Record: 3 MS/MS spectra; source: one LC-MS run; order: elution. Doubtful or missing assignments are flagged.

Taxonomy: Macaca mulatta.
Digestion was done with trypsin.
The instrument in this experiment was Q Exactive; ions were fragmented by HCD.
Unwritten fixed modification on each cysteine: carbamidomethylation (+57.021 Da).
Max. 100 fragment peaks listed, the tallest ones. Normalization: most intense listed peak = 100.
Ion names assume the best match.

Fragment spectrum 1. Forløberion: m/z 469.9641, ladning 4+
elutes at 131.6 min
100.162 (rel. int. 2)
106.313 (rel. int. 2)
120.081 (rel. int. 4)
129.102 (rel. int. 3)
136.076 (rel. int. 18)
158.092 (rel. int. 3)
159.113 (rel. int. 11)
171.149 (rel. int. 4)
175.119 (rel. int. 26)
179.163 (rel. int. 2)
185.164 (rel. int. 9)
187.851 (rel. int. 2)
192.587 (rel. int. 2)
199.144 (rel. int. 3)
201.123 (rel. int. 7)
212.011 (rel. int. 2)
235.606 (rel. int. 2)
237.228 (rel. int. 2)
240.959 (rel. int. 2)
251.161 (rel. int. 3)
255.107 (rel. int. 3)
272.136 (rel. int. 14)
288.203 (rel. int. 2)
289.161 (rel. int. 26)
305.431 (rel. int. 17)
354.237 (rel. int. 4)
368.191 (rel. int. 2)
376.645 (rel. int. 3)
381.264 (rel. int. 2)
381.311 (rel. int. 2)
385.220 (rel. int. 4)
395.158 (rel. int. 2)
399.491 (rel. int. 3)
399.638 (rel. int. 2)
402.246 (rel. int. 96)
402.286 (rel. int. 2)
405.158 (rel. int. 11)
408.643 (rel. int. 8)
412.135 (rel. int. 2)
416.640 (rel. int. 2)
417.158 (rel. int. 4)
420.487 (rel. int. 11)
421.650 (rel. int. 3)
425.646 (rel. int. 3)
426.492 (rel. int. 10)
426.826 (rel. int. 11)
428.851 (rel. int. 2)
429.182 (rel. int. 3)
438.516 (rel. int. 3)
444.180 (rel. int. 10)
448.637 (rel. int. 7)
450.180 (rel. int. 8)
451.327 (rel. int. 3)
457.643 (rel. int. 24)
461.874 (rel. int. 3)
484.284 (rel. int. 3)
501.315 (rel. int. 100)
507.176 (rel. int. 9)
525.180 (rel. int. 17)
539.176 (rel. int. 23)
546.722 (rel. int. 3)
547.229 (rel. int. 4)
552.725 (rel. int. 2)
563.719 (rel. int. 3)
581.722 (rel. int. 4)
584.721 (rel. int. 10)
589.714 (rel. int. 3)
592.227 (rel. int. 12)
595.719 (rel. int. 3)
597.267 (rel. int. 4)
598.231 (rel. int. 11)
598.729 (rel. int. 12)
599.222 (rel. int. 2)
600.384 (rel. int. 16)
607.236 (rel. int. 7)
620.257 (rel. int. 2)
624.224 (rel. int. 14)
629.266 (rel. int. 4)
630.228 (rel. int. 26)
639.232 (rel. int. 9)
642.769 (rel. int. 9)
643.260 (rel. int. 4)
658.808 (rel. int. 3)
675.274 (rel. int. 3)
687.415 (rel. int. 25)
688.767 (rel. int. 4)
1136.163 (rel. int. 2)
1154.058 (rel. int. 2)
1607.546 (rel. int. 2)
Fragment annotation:
m/z 136.076: Y immonium
m/z 158.092: y(1)-NH3
m/z 171.149: int VV-CO
m/z 175.119: y(1)
m/z 192.587: b(3)-NH3^2
m/z 199.144: int VV
m/z 201.123: int LS
m/z 251.161: y(4)^2
m/z 272.136: y(2)-NH3
m/z 289.161: y(2)
m/z 385.220: y(3)-NH3
m/z 402.246: y(3)
m/z 448.637: b(7)-H2O^2
m/z 457.643: b(7)^2
m/z 484.284: y(4)-NH3
m/z 501.315: y(4)
m/z 539.176: b(8)^2
m/z 595.719: b(9)^2
m/z 600.384: y(5)
m/z 630.228: b(10)-H2O^2
m/z 639.232: b(10)^2
m/z 658.808: y(11)^2
m/z 687.415: y(6)
m/z 688.767: b(11)^2
What it could be:
1. RM[+15.9949]PCAEDYLSVVLNR with a calcium ion in place of two protons (+37.947 Da); the site is not settled | 80%
2. RMP[+15.9949]CAEDYLSVVLNR, carrying a calcium ion in place of two protons (+37.947 Da) at an undetermined site | 10%

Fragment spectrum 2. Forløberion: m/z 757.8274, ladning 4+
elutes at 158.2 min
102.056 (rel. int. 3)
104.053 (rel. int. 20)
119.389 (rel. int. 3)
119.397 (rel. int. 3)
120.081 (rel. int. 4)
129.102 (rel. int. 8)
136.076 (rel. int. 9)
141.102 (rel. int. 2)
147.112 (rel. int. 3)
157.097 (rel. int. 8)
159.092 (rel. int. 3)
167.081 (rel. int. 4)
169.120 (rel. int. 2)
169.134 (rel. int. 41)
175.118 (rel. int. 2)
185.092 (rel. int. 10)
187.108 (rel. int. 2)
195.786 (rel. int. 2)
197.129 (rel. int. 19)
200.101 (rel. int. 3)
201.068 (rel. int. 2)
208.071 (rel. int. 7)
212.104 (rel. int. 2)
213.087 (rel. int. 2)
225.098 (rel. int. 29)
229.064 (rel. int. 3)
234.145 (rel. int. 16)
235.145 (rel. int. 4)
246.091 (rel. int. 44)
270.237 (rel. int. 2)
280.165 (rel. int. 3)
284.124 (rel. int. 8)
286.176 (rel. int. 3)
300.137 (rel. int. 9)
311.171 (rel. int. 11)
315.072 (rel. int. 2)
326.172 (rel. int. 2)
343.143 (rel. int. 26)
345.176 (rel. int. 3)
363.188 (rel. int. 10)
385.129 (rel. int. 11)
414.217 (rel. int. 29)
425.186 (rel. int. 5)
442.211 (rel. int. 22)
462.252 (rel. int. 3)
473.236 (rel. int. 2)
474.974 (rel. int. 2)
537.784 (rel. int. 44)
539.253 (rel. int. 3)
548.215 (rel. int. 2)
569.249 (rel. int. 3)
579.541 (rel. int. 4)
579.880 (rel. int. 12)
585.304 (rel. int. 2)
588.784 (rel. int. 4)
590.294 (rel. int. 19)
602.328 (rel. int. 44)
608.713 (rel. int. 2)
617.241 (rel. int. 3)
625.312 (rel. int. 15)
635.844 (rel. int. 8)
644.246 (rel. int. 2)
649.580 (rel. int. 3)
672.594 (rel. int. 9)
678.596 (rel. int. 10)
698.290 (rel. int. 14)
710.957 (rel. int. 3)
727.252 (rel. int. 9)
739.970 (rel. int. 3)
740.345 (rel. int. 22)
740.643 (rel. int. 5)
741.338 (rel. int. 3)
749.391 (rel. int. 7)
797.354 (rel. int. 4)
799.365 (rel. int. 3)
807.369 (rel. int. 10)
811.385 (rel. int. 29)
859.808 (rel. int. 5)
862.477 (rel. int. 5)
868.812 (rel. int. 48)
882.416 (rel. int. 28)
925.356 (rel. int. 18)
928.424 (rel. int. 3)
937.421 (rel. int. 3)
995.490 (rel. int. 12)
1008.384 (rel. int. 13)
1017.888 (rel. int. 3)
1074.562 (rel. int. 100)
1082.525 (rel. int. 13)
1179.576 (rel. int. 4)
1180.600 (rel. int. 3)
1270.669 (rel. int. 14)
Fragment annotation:
m/z 102.056: E immonium
m/z 104.053: M immonium
m/z 129.102: y(1)-H2O
m/z 136.076: Y immonium
m/z 147.112: y(1)
m/z 225.098: b(2)
m/z 234.145: y(2)
m/z 300.137: int MPA
m/z 345.176: y(3)-H2O
m/z 363.188: y(3)
m/z 385.129: b(3)
m/z 462.252: y(4)
m/z 569.249: b(5)
m/z 590.294: y(11)^2
m/z 625.312: y(5)
m/z 698.290: b(6)
m/z 740.345: y(6)
m/z 797.354: b(7)
m/z 807.369: y(15)^2
m/z 811.385: y(7)
m/z 859.808: b(15)-H2O^2
m/z 868.812: b(15)^2
m/z 882.416: y(8)
m/z 925.356: b(16)^2
m/z 928.424: y(17)-H2O^2
m/z 937.421: y(17)^2
m/z 995.490: y(9)
m/z 1008.384: b(18)-H2O^2
m/z 1082.525: y(10)
m/z 1179.576: y(11)
What it could be:
1. SHCLAEVENDEMPADLPSLAADYVESK + a calcium ion in place of two protons (+37.947 Da) (site open) | 90%

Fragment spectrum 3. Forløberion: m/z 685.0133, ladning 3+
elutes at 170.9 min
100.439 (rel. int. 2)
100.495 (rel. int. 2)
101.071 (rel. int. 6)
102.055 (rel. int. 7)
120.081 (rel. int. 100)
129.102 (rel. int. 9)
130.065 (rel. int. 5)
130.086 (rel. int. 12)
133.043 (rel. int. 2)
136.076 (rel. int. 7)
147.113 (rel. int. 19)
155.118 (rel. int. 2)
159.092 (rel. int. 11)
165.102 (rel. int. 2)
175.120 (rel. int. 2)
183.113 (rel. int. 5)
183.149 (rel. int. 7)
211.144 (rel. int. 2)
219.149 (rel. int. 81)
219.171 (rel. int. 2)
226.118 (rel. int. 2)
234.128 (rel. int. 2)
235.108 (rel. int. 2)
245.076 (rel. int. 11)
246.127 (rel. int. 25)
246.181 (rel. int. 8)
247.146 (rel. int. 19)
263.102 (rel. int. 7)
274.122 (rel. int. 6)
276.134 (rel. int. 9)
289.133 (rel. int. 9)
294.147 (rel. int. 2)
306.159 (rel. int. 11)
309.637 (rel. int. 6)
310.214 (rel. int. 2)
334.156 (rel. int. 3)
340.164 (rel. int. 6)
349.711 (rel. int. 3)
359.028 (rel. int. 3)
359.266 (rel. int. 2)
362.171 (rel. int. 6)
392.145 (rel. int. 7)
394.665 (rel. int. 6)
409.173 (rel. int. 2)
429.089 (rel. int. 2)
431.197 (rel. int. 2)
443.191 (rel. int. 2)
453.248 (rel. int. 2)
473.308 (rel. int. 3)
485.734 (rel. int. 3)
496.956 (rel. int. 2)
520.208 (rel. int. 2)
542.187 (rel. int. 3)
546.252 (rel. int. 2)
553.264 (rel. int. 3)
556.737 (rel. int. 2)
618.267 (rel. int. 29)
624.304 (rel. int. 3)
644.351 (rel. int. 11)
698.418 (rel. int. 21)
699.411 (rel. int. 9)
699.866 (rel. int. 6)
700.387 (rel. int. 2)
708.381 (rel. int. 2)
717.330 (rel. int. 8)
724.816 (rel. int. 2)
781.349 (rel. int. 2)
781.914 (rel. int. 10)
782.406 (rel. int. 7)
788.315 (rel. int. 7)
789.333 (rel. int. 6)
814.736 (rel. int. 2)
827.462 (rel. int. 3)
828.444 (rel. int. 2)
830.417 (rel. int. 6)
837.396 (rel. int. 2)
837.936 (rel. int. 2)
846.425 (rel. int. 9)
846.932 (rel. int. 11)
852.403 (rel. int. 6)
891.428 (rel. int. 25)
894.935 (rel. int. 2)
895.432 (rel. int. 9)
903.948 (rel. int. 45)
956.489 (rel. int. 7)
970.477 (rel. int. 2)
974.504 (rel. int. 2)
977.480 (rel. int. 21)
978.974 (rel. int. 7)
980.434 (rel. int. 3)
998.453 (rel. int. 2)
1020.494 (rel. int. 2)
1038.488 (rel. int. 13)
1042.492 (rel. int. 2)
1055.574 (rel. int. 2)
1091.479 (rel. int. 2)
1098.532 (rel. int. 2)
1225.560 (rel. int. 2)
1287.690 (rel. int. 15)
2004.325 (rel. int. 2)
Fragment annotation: none
What it could be: no confident match